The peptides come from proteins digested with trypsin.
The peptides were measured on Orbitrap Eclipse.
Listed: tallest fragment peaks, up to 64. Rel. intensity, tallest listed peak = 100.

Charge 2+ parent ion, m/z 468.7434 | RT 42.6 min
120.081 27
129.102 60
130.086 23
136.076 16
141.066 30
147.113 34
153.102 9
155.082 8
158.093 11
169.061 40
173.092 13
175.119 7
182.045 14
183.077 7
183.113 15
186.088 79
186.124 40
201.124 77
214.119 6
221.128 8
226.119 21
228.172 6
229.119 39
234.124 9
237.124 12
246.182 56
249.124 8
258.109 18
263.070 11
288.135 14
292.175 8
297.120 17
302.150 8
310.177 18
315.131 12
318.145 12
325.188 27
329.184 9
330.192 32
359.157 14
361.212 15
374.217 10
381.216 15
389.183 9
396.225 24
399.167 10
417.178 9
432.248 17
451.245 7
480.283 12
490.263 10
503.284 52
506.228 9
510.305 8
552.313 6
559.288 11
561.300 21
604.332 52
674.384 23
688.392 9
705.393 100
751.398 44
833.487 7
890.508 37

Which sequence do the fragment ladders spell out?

The precursor appears at m/z 468.7434 with charge 2+; its neutral mass is 935.472 Da.

y series read C-terminus first; origin at water plus a proton (19.018):
y1 147.113: +128.095 = K
y2 246.182: +99.069 = V
y3 361.212: +115.030 = D
y4 432.248: +71.036 = A
y5 503.284: +71.036 = A
y6 604.332: +101.048 = T
y7 751.398: +147.066 = F
Delta mass, final y ion to intact peptide (MH+): 185.08 = possibly A + N, or G + Q (order not shown)

The steps fix <185.08>FTAADVK, where a mass stands for residues that they leave open.

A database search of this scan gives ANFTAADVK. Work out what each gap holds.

- AN: calculated 185.080, observed 185.08
The peptide's calculated mass is 935.471 Da.

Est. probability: 0.99
Peak labels: 147.113 -> y1, 246.182 -> y2, 361.212 -> y3, 432.248 -> y4, 503.284 -> y5, 604.332 -> y6, 751.398 -> y7, 186.088 -> b2, 129.102 -> y1-H2O, 130.086 -> y1-NH3, 228.172 -> y2-H2O, 169.061 -> b2-NH3, 417.178 -> b4-NH3, 158.093 -> a2, 258.109 -> int AAD, 359.157 -> int TAAD, 120.081 -> imm(F)